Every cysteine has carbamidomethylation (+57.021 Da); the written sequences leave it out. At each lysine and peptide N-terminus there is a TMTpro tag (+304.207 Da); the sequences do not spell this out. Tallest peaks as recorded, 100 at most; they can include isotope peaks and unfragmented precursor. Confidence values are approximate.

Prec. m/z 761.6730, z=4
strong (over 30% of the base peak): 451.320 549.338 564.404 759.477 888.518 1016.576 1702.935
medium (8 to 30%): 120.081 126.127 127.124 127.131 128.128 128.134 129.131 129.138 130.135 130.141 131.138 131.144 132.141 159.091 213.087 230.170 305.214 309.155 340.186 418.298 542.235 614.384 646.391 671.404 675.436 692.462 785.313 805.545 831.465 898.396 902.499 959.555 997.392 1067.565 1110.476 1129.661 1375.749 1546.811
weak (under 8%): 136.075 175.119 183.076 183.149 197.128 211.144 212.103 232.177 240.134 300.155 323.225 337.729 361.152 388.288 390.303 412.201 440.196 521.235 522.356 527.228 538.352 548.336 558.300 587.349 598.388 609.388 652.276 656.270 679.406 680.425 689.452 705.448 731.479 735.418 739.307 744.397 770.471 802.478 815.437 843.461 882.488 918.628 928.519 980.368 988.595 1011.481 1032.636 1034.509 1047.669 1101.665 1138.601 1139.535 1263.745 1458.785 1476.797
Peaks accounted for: 549.34: b2, 451.32: y1, 1016.58: b7, 1702.94: y12, 759.48: b4, 564.40: y2, 888.52: b5, 692.46: y3, 418.30: b1, 132.14: reporter, 130.14: reporter, 646.39: b3, 128.13: reporter, 131.14: reporter, 129.13: reporter, 128.13: reporter, 127.12: reporter, 129.14: reporter, 130.14: reporter, 127.13: reporter, 131.14: reporter, 959.56: b6, 126.13: reporter, 340.19: internal PLE, 675.44: y3-NH3, 805.55: y4, 1129.66: b8, 305.21: intact tag, 213.09: internal PD, 309.16: internal PPN, 440.20: internal PPNM, 656.27: internal PPNMSE, 652.28: internal PDPPNM, 212.10: internal PN, 1101.67: a8, 390.30: a1, 211.14: internal PL, 527.23: internal PPNMS, 918.63: y5, 183.15: internal PL-CO, 1047.67: y6, 843.46: y12-NH3 2+, 1263.75: y8, 731.48: a4, 521.24: internal PDPPN
Sequences that fit:
* LMPLEAGIPDPPNMSEELIQLK [very strong]
Modifications: only the fixed ones; Formula: C124[13C]14H229N27[15N]4O40S2; Precursor mass error: -0.1 ppm; Explained intensity: 72%; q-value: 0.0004; Protein's organism: Mus musculus; Precursor neutral mass: 3042.663 Da
Probably co-isolated: ITVAALDAANLLASVPASQR [z=3] - 175.12: y1, 558.30: y5, 689.45: b4, 744.40: y7, 815.44: y8, 928.52: y9, 988.60: b7

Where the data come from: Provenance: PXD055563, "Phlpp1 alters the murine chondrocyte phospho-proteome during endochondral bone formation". This sample is of Mus musculus origin. Recorded for this sample: material: chondrocytes; extract: total protein (unenriched); fraction: 07. Proteolysis was carried out with trypsin. Acquisition instrument: Orbitrap Fusion Lumos.